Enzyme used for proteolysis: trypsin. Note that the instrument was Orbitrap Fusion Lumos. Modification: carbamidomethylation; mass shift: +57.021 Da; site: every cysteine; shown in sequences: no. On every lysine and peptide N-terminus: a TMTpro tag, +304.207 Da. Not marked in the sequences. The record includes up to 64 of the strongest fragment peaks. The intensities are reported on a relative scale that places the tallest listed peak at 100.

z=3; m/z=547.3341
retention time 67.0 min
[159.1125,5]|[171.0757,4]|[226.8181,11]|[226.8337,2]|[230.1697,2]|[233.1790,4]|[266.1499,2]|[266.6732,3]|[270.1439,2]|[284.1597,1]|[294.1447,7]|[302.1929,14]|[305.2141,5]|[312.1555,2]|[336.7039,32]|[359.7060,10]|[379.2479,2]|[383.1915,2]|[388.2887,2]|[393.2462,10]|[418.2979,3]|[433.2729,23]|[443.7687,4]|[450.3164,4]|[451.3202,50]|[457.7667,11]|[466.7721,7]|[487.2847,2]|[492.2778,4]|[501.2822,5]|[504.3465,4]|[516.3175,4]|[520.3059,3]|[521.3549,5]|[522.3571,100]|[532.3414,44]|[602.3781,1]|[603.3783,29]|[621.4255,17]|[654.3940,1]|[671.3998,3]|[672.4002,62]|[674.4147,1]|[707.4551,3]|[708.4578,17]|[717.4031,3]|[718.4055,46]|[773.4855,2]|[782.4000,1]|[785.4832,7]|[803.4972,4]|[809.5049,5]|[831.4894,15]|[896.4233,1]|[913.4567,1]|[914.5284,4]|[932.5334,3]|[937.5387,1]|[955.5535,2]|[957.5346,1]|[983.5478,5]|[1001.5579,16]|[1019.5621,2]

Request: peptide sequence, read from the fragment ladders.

Precursor record: m/z 547.3341 | charge 3+ | neutral mass 1638.980 Da.

From a start of water plus a proton (19.018), the y ions read from the C-terminal end:
y1 451.3202: +432.3024 = K(+304.21)
y2 522.3571: +71.0369 = A
y3 621.4255: +99.0684 = V
y4 708.4578: +87.0323 = S
y5 809.5049: +101.0471 = T
From the last y ion up to MH+: 830.48 = a gap that this step does not resolve

b-ion ladder, read starting at the N-terminus, from a single proton (1.007):
b ion 433.2729: +432.2656 = tentatively Q, or A + G, after taking off the terminal +304.21, order unknown
b ion 532.3414: +99.0685 = V
b ion 603.3783: +71.0369 = A
b ion 718.4055: +115.0272 = maybe D
b ion 831.4894: +113.0839 = L/I
b ion 932.5334: +101.0440 = T
b ion 1019.5621: +87.0287 = S
From the final b ion to the full peptide (MH+, water subtracted): 602.42 = a gap that this step does not resolve

So far the sequence reads <432.2656>VA<115.0272>LTSVAK, with masses in place of the unread parts. L stands for leucine or isoleucine, which have the same mass.

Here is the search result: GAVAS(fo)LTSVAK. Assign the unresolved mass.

432.2656 Da is (tmtpro)-GA, whose residues add up to 432.266.
115.0272 Da is S(fo), whose residues add up to 115.027.
Whole peptide: calculated 1638.980 Da, measured 1638.980.

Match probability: 90%
Matched peaks:
- 451.3202: y1 +K
- 522.3571: y2 +A
- 621.4255: y3 +V
- 708.4578: y4 +S
- 809.5049: y5 +T
- 433.2729: b2 +GA
- 532.3414: b3 +V
- 603.3783: b4 +A
- 718.4055: b5 +S(fo)
- 831.4894: b6 +L
- 932.5334: b7 +T
- 1019.5621: b8 +S
- 914.5284: b7-H2O
- 1001.5579: b8-H2O
- 504.3465: a3
- 803.4972: a6
- 305.2141: cleaved tag